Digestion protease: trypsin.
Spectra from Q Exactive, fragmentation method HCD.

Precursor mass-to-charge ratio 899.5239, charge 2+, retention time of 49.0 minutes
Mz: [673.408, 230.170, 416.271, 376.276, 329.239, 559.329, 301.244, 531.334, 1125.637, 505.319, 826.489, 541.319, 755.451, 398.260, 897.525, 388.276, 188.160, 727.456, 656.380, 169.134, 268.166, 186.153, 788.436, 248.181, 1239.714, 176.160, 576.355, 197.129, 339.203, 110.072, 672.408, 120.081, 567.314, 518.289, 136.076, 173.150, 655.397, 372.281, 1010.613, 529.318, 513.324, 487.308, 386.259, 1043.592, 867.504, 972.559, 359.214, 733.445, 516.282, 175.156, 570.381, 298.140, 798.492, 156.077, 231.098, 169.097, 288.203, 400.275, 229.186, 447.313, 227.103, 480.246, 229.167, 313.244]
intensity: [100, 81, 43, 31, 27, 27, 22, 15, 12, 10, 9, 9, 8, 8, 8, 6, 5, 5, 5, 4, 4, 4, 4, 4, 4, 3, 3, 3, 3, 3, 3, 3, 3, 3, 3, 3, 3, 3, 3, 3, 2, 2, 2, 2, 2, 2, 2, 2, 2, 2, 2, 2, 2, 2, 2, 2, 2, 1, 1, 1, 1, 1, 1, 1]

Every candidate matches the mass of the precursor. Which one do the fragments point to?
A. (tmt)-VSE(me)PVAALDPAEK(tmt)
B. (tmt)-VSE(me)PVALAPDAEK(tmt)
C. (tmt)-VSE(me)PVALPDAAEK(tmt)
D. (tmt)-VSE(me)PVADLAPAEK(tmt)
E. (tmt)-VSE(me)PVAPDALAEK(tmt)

(tmt)-VSE(me)PVAALDPAEK(tmt), candidate A.

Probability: 0.90
Peaks accounted for:
673.408 y4
230.170 whole tag
416.271 b2
376.276 y1
329.239 b1
559.329 b3
301.244 a1
531.334 a3
1125.637 b9
505.319 y2
826.489 b6
541.319 b3-18
755.451 b5
398.260 b2-18
897.525 b7
388.276 a2
727.456 a5
656.380 b4
169.134 int(PV-28)
268.166 int(PVA)
788.436 y5
1239.714 y10
576.355 y3
197.129 int(PV)
339.203 int(PVAA)
567.314 int(PVAALD)
655.397 y4-18
1010.613 b8
487.308 y2-18
1043.592 y8
972.559 y7
298.140 int(PAE)
798.492 a6
231.098 int(SE(me))
169.097 int(PA)